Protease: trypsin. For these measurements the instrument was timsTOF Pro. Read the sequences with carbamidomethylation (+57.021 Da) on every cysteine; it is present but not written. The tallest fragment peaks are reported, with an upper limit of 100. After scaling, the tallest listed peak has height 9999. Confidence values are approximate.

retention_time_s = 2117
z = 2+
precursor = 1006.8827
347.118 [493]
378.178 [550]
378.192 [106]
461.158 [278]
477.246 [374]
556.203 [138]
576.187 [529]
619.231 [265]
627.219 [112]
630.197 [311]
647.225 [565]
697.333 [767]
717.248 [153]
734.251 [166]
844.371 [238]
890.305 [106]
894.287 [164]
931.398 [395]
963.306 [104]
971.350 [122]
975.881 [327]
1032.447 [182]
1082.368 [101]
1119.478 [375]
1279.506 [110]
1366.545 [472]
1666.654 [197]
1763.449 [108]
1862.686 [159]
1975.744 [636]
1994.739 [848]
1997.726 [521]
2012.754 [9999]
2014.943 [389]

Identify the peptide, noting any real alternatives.
#1 CWNDASCSTSM[Oxidation]GYVCAK (99%)

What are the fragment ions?
p (2012.754), y6 (697.333), b5 (647.225), y3 (378.178), b4 (576.187), b2 (347.118), y12 (1366.545), y8 (931.398), y10 (1119.478), y4 (477.246), b5-NH3 (630.197), b3 (461.158), a5 (619.231), y7 (844.371), y15 (1666.654), y9 (1032.447), b6 (734.251), b7 (894.287), y11 (1279.506), b8-H2O (963.306), b9 (1082.368)